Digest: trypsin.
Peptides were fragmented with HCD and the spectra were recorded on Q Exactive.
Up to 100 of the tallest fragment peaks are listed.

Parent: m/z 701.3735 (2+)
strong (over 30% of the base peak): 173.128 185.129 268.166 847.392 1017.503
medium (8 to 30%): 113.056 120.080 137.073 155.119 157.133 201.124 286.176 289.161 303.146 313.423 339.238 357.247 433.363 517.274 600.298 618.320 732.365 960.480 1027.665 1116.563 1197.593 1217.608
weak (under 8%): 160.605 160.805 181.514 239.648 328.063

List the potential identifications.
  LATVGLDNTVENR [99%]

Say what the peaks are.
{"289.161": "y2", "517.274": "y4", "618.320": "y5", "732.365": "y6", "847.392": "y7", "960.480": "y8", "1017.503": "y9", "1116.563": "y10", "1217.608": "y11", "185.129": "b2", "286.176": "b3", "268.166": "b3-H2O", "157.133": "a2", "173.128": "int TV-CO", "201.124": "int TV"}

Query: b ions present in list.
b2 and b3.

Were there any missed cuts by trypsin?
Zero missed sites.

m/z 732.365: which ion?
The ion y6 accounts for m/z 732.365: the last 6 residues (NTVENR), charge 1+.